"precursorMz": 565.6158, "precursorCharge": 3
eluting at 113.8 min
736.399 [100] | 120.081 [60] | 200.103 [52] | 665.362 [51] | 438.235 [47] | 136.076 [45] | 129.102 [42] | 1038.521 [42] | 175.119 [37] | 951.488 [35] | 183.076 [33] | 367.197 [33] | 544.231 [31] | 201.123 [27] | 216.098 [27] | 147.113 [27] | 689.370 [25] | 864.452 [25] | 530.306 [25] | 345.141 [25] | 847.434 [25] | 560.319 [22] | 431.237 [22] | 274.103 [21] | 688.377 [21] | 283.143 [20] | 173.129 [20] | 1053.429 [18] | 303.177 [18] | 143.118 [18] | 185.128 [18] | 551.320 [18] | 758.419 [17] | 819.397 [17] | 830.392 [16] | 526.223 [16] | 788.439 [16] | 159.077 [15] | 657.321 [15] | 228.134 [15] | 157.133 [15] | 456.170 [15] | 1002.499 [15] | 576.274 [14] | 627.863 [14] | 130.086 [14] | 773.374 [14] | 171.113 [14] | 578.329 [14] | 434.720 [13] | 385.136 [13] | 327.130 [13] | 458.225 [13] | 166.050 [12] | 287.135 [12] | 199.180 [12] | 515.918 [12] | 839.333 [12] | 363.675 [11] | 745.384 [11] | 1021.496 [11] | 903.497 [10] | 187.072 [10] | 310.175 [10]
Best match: AQSADALSSQANIAGYK
Assignment confidence: very strong, 99%
Could also be: n/a
Modifications: none
Molecular formula: C71H115N21O27
Monoisotopic mass: 1693.8271 Da
Matched intensity: 61%
Backbone bonds with an ion: 13 of 16
Order not fixed by the main ion series: A1-Q2, A4-A6
Annotation:
y1-H2O 129.102
y1-NH3 130.086
immonium Y 136.076
y1 147.113
AL-CO internal 157.133
SA internal 159.077
LS-CO internal 173.129
b2-NH3 183.076
AL internal 185.128
AD internal 187.072
b2 200.103
LS internal 201.123
QS internal 216.098
NI internal 228.134
SAD internal 274.103
b3 287.135
y2 310.175
SADA internal 345.141
y3 367.197
y4 438.235
b5-NH3 456.170
b6-H2O 526.223
b6 544.231
y5 551.320
b7 657.321
y6 665.362
y7 736.399
y8-NH3 847.434
y8 864.452
y9 951.488
y10-NH3 1021.496
y10 1038.521

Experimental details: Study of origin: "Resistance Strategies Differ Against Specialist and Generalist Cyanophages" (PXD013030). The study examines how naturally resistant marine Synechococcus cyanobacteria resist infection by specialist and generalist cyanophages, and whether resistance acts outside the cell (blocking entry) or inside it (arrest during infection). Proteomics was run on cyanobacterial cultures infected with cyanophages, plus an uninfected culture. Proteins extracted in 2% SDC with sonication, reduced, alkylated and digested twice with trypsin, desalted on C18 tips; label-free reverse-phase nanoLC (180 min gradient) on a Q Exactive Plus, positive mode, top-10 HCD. Recorded for this sample: organism: Synechococcus; treatment: uninfected. The sample was digested using trypsin. The spectra were recorded with HCD fragmentation.